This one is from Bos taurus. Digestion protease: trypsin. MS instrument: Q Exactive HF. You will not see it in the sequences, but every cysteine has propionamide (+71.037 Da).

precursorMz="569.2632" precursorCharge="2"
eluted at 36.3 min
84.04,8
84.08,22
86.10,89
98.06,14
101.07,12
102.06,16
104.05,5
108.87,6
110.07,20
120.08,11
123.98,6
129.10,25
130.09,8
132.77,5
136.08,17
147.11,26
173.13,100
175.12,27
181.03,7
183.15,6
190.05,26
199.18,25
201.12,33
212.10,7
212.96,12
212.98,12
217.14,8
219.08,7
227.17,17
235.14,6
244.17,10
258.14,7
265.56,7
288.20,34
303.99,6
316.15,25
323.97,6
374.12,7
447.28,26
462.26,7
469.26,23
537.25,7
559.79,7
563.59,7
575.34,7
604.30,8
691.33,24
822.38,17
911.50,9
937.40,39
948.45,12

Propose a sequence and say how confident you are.
SLDMSSNDIR, probability 0.99

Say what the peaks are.
173.13 a2, 86.10 imm. L/I, 937.40 y8, 288.20 y2, 201.12 b2, 175.12 y1, 316.15 b3, 691.33 y6, 822.38 y7, 604.30 y5, 219.08 internal MS, 104.05 imm. M

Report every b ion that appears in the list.
b2 and b3.

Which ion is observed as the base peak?
The peak at m/z 173.13 is assigned to a2, which represents the first 2 residues (SL), charge 1+, minus CO.

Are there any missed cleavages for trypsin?
Zero missed sites.